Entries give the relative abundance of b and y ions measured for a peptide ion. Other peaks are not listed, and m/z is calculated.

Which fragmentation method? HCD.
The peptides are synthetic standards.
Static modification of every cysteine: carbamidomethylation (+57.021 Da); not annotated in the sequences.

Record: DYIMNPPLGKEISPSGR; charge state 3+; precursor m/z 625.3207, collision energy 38
175.119 [6] [y1]
252.132 [1] [y5++]
279.098 [40] [b2]
392.182 [9] [b3]
416.225 [13] [y4]
465.754 [3] [y9++]
503.257 [22] [y5]
522.296 [4] [y10++]
570.822 [31] [y11++]
616.341 [17] [y6]
619.349 [100] [y12++]
676.370 [4] [y13++]
745.384 [21] [y7]
873.479 [6] [y8]
930.500 [25] [y9]
1043.584 [12] [y10]
1140.637 [28] [y11]
1237.690 [8] [y12]

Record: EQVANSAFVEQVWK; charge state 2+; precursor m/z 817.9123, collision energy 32
147.113 [30] [y1]
258.108 [100] [b2]
333.192 [40] [y2]
357.177 [41] [b3]
428.214 [5] [b4]
432.261 [19] [y3]
560.319 [22] [y4]
689.362 [39] [y5]
700.326 [4] [b7]
788.430 [30] [y6]
847.394 [6] [b8]
935.499 [46] [y7]
946.463 [10] [b9]
1006.536 [30] [y8]
1093.568 [40] [y9]
1207.611 [36] [y10]
1278.648 [50] [y11]
1377.716 [19] [y12]